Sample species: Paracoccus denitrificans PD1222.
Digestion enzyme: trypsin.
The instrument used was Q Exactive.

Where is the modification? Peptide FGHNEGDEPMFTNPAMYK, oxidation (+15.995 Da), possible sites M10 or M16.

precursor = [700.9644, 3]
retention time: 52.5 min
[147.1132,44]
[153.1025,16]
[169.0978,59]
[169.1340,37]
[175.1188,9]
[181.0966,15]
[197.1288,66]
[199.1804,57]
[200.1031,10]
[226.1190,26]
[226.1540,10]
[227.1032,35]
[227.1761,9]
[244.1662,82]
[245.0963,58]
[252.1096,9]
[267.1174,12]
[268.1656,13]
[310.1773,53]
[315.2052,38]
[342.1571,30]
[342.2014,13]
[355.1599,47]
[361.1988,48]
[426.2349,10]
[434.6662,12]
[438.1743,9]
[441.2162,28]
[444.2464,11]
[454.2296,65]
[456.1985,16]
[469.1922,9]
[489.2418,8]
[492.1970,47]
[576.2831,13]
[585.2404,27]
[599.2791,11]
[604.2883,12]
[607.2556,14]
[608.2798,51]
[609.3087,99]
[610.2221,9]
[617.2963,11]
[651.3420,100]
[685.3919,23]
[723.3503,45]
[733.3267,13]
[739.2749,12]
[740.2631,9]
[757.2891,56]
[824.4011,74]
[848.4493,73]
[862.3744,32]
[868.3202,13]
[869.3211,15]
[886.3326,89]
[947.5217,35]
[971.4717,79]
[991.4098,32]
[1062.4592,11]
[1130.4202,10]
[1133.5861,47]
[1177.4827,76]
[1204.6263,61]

Supporting ion data: y5 at 609.3087, y7 at 824.4011 and y8 at 971.4717. Fit: M10, not M16. The residue carrying it is M10: FGHNEGDEPM[Oxidation]FTNPAMYK.

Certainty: firm
Peaks accounted for:
147.1132 y1
310.1773 y2
342.1571 b3
434.6662 b8-H2O²⁺
438.1743 int. GHNE
441.2162 y3
456.1985 b4
492.1970 b9²⁺
576.2831 y10-CH4SO²⁺
585.2404 b5
599.2791 y10-H2O²⁺
607.2556 int. PM[Oxidation]FTN
608.2798 y10²⁺
609.3087 y5
723.3503 y6
739.2749 b7-H2O
740.2631 b7-NH3
757.2891 b7
824.4011 y7
868.3202 b8-H2O
886.3326 b8
971.4717 y8
1130.4202 b10
Further peaks fit a co-eluting peptide: VPAGEVYAAVEAPK [z=2] - b2 197.1288, y2 244.1662, b3 268.1656, y3 315.2052, y4 444.2464, b5 454.2296, y7 685.3919, y8 848.4493, y9 947.5217, y11 1133.5861, y12 1204.6263